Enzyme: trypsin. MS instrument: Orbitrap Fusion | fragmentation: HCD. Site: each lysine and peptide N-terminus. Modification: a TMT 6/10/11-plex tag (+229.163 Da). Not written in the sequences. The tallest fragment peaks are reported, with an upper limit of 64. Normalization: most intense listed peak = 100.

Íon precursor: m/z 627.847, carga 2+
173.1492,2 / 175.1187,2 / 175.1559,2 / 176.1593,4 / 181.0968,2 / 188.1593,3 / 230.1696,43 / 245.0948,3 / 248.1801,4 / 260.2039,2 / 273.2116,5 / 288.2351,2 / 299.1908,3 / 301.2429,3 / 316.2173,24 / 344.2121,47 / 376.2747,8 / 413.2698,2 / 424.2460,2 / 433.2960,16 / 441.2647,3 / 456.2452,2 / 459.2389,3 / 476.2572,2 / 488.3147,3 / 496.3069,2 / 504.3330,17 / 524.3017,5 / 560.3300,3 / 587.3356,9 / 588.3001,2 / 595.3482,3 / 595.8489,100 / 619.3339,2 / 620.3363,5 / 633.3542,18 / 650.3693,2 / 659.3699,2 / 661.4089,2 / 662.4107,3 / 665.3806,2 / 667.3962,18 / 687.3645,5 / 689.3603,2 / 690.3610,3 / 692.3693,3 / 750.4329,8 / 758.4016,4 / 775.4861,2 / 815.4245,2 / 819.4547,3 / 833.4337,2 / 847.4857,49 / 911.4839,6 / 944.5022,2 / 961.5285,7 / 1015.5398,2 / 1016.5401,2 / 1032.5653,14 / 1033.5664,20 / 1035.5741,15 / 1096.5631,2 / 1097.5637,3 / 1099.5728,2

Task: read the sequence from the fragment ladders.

Converting the precursor at m/z 627.847 (2+) to neutral mass gives 1253.679 Da.

Stepping through the y ions from the C-terminus, beginning from water plus a proton (19.018):
y1 376.2747: +357.2569 = K(+229.16)
y2 433.2960: +57.0213 = G
y3 504.3330: +71.0370 = A
y4 667.3962: +163.0632 = Y
y6 911.4839: +244.0877 = a gap (could be D + E, or M(+15.99) + P, in either order)
Mass difference, last y ion to MH+: 343.20 = N with the terminal +229.16

b series, read from the N-terminus, beginning at a proton (1.007):
b1 344.2121: +343.2048 = N with the terminal +229.16
b2 441.2647: +97.0526 = P
b3 588.3001: +147.0354 = M(+15.99)

Peptide matched to the spectrum: NPM[Oxidation]YAGK, computed mass 1253.684 Da.

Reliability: almost certain
Fragment ions: 230.1696: cleaved tag, 316.2173: a1, 344.2121: b1, 376.2747: y1, 413.2698: a2, 424.2460: y6-CH4SO^2+, 433.2960: y2, 441.2647: b2, 456.2452: y6^2+, 504.3330: y3, 524.3017: b3-CH4SO, 588.3001: b3, 595.8489: parent-CH4SO^2+, 619.3339: parent-NH3^2+, 650.3693: y4-NH3, 667.3962: y4, 687.3645: b4-CH4SO, 750.4329: y5-CH4SO, 758.4016: b5-CH4SO, 815.4245: b6-CH4SO, 847.4857: y6-CH4SO, 911.4839: y6